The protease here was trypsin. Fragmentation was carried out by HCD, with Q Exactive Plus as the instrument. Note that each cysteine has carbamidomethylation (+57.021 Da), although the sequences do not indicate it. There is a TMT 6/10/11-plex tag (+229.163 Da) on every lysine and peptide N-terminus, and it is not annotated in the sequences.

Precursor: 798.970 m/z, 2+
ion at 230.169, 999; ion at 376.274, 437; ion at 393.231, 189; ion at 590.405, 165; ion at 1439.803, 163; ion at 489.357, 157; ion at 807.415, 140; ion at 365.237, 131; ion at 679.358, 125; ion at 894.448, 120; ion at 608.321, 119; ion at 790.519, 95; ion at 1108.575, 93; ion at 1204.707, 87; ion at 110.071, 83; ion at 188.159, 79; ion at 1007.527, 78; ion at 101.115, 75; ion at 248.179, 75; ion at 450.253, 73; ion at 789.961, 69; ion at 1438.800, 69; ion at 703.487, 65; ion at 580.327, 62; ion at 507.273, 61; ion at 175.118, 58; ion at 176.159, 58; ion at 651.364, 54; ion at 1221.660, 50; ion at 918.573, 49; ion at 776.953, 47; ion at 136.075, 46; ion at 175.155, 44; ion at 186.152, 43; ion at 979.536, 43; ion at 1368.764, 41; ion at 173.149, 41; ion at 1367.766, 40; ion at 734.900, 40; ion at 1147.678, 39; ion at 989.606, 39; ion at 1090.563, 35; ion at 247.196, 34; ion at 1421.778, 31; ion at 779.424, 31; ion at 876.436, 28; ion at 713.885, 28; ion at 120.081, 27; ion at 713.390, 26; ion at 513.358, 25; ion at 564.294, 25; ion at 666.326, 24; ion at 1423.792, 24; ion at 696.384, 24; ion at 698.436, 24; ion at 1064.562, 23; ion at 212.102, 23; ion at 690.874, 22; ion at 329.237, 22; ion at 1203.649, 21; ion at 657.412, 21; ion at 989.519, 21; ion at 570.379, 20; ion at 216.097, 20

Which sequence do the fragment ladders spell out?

The precursor m/z of 798.970 at charge 2+ translates to a neutral mass of 1595.925 Da.

The y ions, taken from the C-terminus, build up from water plus a proton (19.018):
y1 376.274: +357.256 = K(+229.16)
y2 489.357: +113.083 = L/I
y3 590.405: +101.048 = T
y4 703.487: +113.082 = L/I
y5 790.519: +87.032 = S
y6 918.573: +128.054 = Q
y7 989.606: +71.033 = A
y9 1147.678: +158.072 = a mass that would fit A + S, or G + T
y10 1204.707: +57.029 = G
Step from the last y ion to MH+: 392.23 = Y with the terminal +229.16

The b series is read from the N-terminus and starts from a proton (1.007):
b1 393.231: +392.224 = Y with the terminal +229.16
b2 450.253: +57.022 = G
b3 507.273: +57.020 = G
b4 608.321: +101.048 = T
b5 679.358: +71.037 = A
b6 807.415: +128.057 = Q
b7 894.448: +87.033 = S
b8 1007.527: +113.079 = L/I
b9 1108.575: +101.048 = T
b10 1221.660: +113.085 = L/I
How far from the last b ion to MH+ minus water? 357.26 = K(+229.16)

Spectrum assigned to YGGTAQSLTLK (calc. 1595.929 Da). These steps cannot tell L from I.

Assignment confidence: almost certain, 99%
Identified fragments: y1+ = 376.274 | y2+ = 489.357 | y3+ = 590.405 | y4+ = 703.487 | y5+ = 790.519 | y6+ = 918.573 | y7+ = 989.606 | y9+ = 1147.678 | y10+ = 1204.707 | b1+ = 393.231 | b2+ = 450.253 | b3+ = 507.273 | b4+ = 608.321 | b5+ = 679.358 | b6+ = 807.415 | b7+ = 894.448 | b8+ = 1007.527 | b9+ = 1108.575 | b10+ = 1221.660 | b7-H2O+ = 876.436 | b8-H2O+ = 989.519 | b9-H2O+ = 1090.563 | b10-H2O+ = 1203.649 | a1+ = 365.237 | a4+ = 580.327 | a5+ = 651.364 | a6+ = 779.424 | a8+ = 979.536 | parent-H2O++ = 789.961 | int(QS) = 216.097 | Y immonium = 136.075 | intact tag = 230.169